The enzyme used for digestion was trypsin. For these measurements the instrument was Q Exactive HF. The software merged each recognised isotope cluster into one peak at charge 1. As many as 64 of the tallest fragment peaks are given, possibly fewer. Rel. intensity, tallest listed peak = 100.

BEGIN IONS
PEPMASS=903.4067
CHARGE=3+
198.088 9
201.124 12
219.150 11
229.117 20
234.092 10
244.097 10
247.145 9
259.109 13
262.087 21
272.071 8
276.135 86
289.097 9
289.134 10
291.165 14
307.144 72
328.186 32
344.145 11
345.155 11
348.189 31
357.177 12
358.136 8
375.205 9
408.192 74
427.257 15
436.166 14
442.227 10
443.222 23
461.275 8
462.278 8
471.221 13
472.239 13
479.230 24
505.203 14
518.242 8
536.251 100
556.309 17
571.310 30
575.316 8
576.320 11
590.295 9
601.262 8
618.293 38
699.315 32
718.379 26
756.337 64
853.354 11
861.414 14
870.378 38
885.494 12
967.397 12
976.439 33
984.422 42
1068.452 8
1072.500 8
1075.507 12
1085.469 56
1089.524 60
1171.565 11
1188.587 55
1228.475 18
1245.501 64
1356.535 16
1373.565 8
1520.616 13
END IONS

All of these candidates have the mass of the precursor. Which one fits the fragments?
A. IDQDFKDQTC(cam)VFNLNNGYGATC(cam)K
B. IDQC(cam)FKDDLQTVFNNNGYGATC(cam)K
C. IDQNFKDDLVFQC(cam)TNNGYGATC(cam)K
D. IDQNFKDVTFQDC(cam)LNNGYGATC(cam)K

It's C: IDQNFKDDLVFQC(cam)TNNGYGATC(cam)K. The b and y ion matches total 10 for A, 10 for B, 20 for C and 13 for D.

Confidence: 99%
Fragment ions: y2 at 307.144; y3 at 408.192; y4 at 479.230; y5 at 536.251; y6 at 699.315; y7 at 756.337; y8 at 870.378; y9 at 984.422; y10 at 1085.469; y11 at 1245.501; y12 at 1373.565; y13 at 1520.616; b2 at 229.117; b3 at 357.177; b4 at 471.221; b5 at 618.293; b7 at 861.414; b8 at 976.439; b9 at 1089.524; b10 at 1188.587; y2-H2O at 289.134; y5-H2O at 518.242; y8-NH3 at 853.354; y9-NH3 at 967.397; y10-NH3 at 1068.452; y11-NH3 at 1228.475; y12-NH3 at 1356.535; b5-NH3 at 601.262; b9-NH3 at 1072.500; b10-NH3 at 1171.565; a2 at 201.124; a5 at 590.295; VF-CO internal at 219.150; C(cam)T-CO internal at 234.092; VF internal at 247.145; C(cam)T internal at 262.087; FQ internal at 276.135; QC(cam) internal at 289.097; DLV internal at 328.186; DDL internal at 344.145; DQN internal at 358.136; VFQ internal at 375.205; FQC(cam) internal at 436.166; KDDL internal at 472.239; DQNF internal at 505.203